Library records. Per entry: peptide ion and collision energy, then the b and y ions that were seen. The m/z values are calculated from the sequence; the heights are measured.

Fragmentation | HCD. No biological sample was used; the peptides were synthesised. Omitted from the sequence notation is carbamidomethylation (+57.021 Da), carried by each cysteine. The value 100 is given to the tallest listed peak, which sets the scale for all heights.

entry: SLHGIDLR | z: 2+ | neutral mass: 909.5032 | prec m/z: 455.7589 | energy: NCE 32
• 175.119   10 y1
• 201.123   2 b2
• 288.203   100 y2
• 338.182   14 b3
• 355.701   63 y6 2+
• 395.204   4 b4
• 403.230   4 y3
• 412.243   3 y7 2+
• 508.288   2 b5
• 516.314   5 y4
• 573.336   64 y5
• 623.315   8 b6
• 710.394   26 y6
END

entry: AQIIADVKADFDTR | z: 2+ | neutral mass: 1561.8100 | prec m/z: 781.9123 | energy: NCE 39
• 175.119   13 y1
• 200.103   100 b2
• 276.167   89 y2
• 313.187   29 b3
• 391.194   2 y3
• 426.271   2 b4
• 426.714   2 y7 2+
• 538.262   19 y4
• 625.822   1 y11 2+
• 653.289   6 y5
• 724.326   13 y6
• 852.421   14 y7
• 951.489   18 y8
• 1066.516   12 y9
• 1137.553   23 y10
• 1250.638   14 y11
• 1363.722   5 y12
END

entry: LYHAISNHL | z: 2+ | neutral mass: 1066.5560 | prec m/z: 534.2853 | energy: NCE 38
• 132.102   11 y1
• 269.161   99 y2
• 383.204   21 y3
• 396.212   91 y7 2+
• 414.214   100 b3
• 470.236   51 y4
• 477.743   5 y8 2+
• 485.251   46 b4
• 583.320   50 y5
• 598.335   15 b5
• 654.357   85 y6
• 685.367   7 b6
• 791.416   32 y7
• 799.410   10 b7
END

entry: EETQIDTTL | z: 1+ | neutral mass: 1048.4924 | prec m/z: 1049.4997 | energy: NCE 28
• 233.150   13 y2
• 259.092   36 b2
• 360.140   16 b3
• 488.199   100 b4
• 562.308   21 y5
• 601.283   66 b5
• 716.310   32 b6
• 817.357   20 b7
END

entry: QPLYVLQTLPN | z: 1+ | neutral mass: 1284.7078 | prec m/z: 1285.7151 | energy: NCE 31
• 226.119   10 b2
• 230.114   87 y2
• 339.203   68 b3
• 343.198   55 y3
• 502.266   45 b4
• 601.334   90 b5
• 714.419   100 b6
• 842.477   29 b7
• 943.525   26 b8
• 1056.609   10 b9
END

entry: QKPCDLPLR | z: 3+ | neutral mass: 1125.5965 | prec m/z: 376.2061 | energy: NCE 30
• 175.119   30 y1
• 193.132   18 y3 2+
• 288.203   15 y2
• 315.139   1 b5 2+
• 354.214   1 b3
• 385.256   100 y3
• 435.729   11 y7 2+
• 498.340   15 y4
• 499.776   3 y8 2+
• 613.367   9 y5
• 629.271   3 b5
• 773.397   9 y6
• 870.450   10 y7
END

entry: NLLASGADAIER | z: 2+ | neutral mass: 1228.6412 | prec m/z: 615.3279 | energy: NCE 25
• 175.119   2 y1
• 228.134   50 b2
• 304.162   2 y2
• 341.218   55 b3
• 409.704   1 y8 2+
• 412.255   15 b4
• 417.246   2 y3
• 488.283   5 y4
• 499.287   5 b5
• 501.764   8 y10 2+
• 558.306   2 y11 2+
• 603.310   6 y5
• 674.347   6 y6
• 731.368   29 y7
• 818.400   64 y8
• 889.437   100 y9
• 1002.521   60 y10
END

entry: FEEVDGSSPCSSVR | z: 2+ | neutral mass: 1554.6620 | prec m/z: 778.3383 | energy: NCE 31
• 175.119   7 y1
• 274.187   2 y2
• 277.118   74 b2
• 361.219   4 y3
• 406.161   60 b3
• 448.251   6 y4
• 505.229   7 b4
• 608.282   4 y5
• 620.256   4 b5
• 677.278   1 b6
• 705.335   58 y6
• 792.367   38 y7
• 879.399   19 y8
• 936.420   66 y9
• 1051.447   100 y10
• 1150.516   36 y11
• 1279.558   24 y12
• 1408.601   2 y13
END

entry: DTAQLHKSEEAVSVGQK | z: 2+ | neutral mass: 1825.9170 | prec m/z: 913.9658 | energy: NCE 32
• 147.113   24 y1
• 217.082   28 b2
• 275.171   16 y2
• 288.119   12 b3
• 332.193   100 y3
• 416.178   48 b4
• 431.261   40 y4
• 518.293   88 y5
• 529.262   24 b5
• 605.789   12 b11 2+
• 617.362   16 y6
• 649.839   28 y12 2+
• 655.323   8 b12 2+
• 666.321   40 b6
• 688.399   16 y7
• 698.839   16 b13 2+
• 706.381   20 y13 2+
• 770.410   12 y14 2+
• 794.416   36 b7
• 805.928   12 y15 2+
• 817.441   8 y8
• 856.452   20 y16 2+
• 881.448   8 b8
• 946.484   12 y9
• 1010.490   8 b9
• 1033.516   64 y10
• 1139.533   16 b10
• 1161.611   52 y11
• 1210.570   20 b11
• 1298.670   48 y12
• 1309.638   32 b12
• 1396.670   12 b13
• 1411.754   8 y13
• 1495.739   12 b14
• 1552.760   8 b15
END

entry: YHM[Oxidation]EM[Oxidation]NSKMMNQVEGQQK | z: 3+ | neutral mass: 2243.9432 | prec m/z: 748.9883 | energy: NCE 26
• 147.113   6 y1
• 301.130   75 b2
• 448.165   7 b3
• 460.251   17 y4
• 589.294   23 y5
• 592.730   7 b9 2+
• 658.251   9 b10 2+
• 688.362   28 y6
• 715.272   4 b11 2+
• 779.301   14 b12 2+
• 816.421   9 y7
• 828.836   9 b13 2+
• 834.879   9 y14 2+
• 893.357   9 b14 2+
• 899.400   26 y15 2+
• 925.318   6 b7
• 930.464   14 y8
• 972.918   100 y16 2+
• 985.897   6 b16 2+
• 1049.926   16 b17 2+
• 1061.504   7 y9
• 1192.545   9 y10
END